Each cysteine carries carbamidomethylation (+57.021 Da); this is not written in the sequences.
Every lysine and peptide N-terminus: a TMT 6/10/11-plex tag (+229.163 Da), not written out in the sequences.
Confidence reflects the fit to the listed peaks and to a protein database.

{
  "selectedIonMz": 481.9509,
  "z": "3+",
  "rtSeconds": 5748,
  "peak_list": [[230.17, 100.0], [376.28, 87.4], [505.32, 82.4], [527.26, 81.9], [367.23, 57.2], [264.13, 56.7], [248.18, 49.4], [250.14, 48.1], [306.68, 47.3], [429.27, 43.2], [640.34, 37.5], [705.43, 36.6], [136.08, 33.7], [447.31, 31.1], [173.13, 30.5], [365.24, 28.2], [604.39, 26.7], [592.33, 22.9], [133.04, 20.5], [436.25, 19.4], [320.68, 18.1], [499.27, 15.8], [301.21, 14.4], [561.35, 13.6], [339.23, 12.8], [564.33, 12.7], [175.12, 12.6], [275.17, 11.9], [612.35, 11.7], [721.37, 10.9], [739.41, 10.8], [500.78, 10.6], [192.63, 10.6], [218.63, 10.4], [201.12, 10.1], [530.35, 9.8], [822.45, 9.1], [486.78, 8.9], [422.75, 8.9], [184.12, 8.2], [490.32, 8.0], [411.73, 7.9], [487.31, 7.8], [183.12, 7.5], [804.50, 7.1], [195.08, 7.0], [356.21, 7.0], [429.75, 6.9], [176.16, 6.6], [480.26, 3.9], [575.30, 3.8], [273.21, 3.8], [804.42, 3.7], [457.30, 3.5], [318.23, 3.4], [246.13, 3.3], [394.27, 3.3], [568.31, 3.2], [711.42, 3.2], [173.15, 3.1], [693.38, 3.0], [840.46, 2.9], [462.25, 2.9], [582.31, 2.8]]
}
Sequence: HCLVTVEK (99%)
Calculated mass: 1442.8321 Da
Precursor error: -0.9 ppm
Explained intensity: 58%
Bond coverage: 7 of 7
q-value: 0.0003
From protein: Vitamin K-dependent protein S (PROS1, P07225)
Protein's organism: Homo sapiens
Precursor neutral mass: 1442.831 Da
Residues the ladder does not order: none
Fragment matches:
376.28,y1
505.32,y2
604.39,y3
705.43,y4
804.50,y5
367.23,b1
184.12,b1^2
527.26,b2
264.13,b2^2
640.34,b3
320.68,b3^2
739.41,b4
840.46,b5
487.31,y2-H2O
822.45,b5-H2O
411.73,b5-H2O^2
339.23,a1
499.27,a2
612.35,a3
711.42,a4
173.13,internal VT-CO
201.12,internal VT
133.04,C(cam) immonium
230.17,tag ion

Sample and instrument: Material from Homo sapiens was analysed. Sample conditions: material: lung tissue; clinical group: never-smoker lung adenocarcinoma without EGFR or ALK alteration; extract: tryptic peptides, high-pH reversed-phase fraction, global proteome; fraction: 5. Proteins were digested with trypsin. MS instrument: Q Exactive | fragmentation: HCD.